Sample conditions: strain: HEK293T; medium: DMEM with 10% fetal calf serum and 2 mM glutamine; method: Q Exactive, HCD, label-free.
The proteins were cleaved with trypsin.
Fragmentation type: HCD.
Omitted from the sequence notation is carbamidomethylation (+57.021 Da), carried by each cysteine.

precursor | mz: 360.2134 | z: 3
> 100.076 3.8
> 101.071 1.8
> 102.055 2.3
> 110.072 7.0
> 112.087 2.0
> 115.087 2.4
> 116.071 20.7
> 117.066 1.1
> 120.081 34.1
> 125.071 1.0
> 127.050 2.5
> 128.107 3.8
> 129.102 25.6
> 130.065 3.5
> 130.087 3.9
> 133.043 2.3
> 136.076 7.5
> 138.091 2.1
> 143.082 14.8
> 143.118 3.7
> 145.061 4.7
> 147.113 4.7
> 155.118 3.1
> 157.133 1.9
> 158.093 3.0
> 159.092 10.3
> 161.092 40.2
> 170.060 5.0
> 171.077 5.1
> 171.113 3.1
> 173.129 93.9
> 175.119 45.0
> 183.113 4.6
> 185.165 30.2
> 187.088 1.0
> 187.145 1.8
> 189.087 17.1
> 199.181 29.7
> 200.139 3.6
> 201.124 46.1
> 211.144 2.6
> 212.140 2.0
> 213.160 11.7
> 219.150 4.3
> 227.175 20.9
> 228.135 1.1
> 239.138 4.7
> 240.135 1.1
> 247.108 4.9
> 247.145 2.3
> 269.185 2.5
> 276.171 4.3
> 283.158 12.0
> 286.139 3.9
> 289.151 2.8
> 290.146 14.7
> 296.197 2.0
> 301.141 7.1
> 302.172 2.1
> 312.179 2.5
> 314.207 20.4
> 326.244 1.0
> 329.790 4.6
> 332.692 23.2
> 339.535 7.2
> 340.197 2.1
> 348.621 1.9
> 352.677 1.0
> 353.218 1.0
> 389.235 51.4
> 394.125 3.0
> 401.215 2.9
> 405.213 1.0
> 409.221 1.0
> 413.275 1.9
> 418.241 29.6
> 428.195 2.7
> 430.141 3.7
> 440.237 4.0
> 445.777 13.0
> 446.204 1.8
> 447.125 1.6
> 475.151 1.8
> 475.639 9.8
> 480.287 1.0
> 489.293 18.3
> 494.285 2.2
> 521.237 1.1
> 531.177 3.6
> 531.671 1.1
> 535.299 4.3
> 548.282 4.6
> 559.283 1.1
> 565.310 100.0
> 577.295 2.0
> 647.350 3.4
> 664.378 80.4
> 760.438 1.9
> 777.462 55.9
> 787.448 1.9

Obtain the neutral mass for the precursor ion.
1077.618 Da = 3 × (m/z − 1.00728).

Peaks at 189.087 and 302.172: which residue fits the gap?
A residue mass of 113.084, that of leucine or isoleucine (L/I), matches the observed gap of 113.085.

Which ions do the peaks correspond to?
y(1) +R = 175.119; y(2) +D = 290.146; y(3) +K = 418.241; y(4) +F = 565.310; y(4)++ = 283.158; y(5) +V = 664.378; y(5)++ = 332.692; y(6) +L = 777.462; y(6)++ = 389.235; y(7)++ +I = 445.777; y(8)++ +S = 489.293; b(2) +TS = 189.087; b(3) +I = 302.172; y(1)-NH3 = 158.093; y(3)-NH3 = 401.215; y(4)-NH3 = 548.282; y(5)-NH3 = 647.350; y(6)-NH3 = 760.438; y(8)-H2O++ = 480.287; b(2)-H2O = 171.077; a(2) = 161.092; internal SI-CO = 173.129; internal SI-H2O = 183.113; internal LV-CO = 185.165; internal IL-CO = 199.181; internal SI = 201.124; internal LV = 213.160; internal VF-CO = 219.150; internal IL = 227.175; internal VF = 247.145; internal FK = 276.171; internal SIL-H2O = 296.197; internal SIL = 314.207; internal ILV = 326.244; internal SILV = 413.275; immonium R-NH3 = 112.087; immonium F = 120.081

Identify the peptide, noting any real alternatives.
TSILVFKDR [confident]

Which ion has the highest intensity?
For m/z 565.310, the assignment is y(4): the last 4 residues (FKDR), charge 1+.

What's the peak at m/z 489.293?
The m/z 489.293 peak is y(8)++, meaning the last 8 residues (SILVFKDR), charge 2+.

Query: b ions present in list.
b2 and b3.

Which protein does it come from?
Serine/threonine-protein kinase RIO1 (RIOK1, Q9BRS2), residues 212 to 220.